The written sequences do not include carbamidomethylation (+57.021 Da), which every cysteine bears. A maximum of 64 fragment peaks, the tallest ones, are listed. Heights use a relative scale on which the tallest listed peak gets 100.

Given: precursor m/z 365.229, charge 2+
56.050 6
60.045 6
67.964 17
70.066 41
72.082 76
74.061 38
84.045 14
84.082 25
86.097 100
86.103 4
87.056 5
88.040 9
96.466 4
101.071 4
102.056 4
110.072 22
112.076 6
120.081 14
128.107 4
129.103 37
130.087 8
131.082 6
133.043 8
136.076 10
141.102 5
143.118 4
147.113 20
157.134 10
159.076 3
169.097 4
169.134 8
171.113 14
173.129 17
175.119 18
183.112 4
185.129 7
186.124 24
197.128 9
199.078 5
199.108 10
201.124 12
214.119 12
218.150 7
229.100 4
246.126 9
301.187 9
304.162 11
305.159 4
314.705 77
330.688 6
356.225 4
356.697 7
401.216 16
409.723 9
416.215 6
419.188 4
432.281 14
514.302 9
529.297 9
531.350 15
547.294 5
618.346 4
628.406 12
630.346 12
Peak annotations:
147.11  y1
432.28  y4
531.35  y5
628.41  y6
314.71  y6++
199.11  b2
129.10  y1-H2O
130.09  y1-NH3
74.06  a1
171.11  a2
356.23  parent-H2O++
157.13  internal-AI-CO
169.13  internal-PV-CO
173.13  internal-VT-CO
183.11  internal-VT-H2O
185.13  internal-AI
197.13  internal-PV
201.12  internal-VT
70.07  immonium P
72.08  immonium V
84.08  immonium K-NH3
86.10  immonium L/I
Proposed sequence: TPVTAIK
Estimated probability: 45%
Competing matches: TPAISLK 45%
Neutral mass: 728.443 Da

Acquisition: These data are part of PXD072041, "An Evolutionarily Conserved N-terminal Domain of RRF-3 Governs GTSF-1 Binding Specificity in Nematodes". Species in the dataset: Caenorhabditis briggsae and Pristionchus pacificus. Experimental condition: material: whole animals (gravid adults); genotype: wild type; treatment: IgG control (rabbit IgG); time: adult; extract: immunoprecipitation. Peptides were produced with trypsin as the protease. Tandem mass spectra were obtained on Q Exactive Plus by means of HCD fragmentation.